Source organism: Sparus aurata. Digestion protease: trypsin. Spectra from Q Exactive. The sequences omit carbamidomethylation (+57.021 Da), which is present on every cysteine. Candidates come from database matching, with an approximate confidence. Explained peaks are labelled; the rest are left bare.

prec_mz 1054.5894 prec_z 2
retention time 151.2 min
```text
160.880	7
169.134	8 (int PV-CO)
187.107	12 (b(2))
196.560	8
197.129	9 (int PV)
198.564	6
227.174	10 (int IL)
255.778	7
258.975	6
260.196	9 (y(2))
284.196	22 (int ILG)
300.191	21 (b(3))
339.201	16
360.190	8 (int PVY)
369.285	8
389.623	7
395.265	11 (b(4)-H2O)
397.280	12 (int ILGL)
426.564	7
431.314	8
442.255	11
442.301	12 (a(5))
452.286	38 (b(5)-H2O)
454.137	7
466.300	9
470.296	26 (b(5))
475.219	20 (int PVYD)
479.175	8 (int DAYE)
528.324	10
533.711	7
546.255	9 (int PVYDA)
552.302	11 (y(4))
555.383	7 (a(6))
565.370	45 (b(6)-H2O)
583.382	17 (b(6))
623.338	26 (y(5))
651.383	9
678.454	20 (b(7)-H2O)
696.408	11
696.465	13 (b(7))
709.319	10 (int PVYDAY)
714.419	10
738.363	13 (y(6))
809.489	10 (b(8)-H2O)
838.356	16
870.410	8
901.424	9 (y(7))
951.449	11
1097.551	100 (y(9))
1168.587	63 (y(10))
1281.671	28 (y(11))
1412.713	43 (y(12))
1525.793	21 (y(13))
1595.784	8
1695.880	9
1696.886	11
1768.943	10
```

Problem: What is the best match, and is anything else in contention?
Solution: SVILGLLMLAPVYDAYELK
Reliability: 0.99
Alternative assignments: none

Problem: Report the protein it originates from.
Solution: Annexin (ANXA4, A0A671WMU2), residues 100 to 118.

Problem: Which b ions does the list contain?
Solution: b2, b3, b5, b6 and b7.

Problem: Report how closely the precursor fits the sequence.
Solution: The computed m/z is 1054.5892; the error is therefore +0.2 ppm.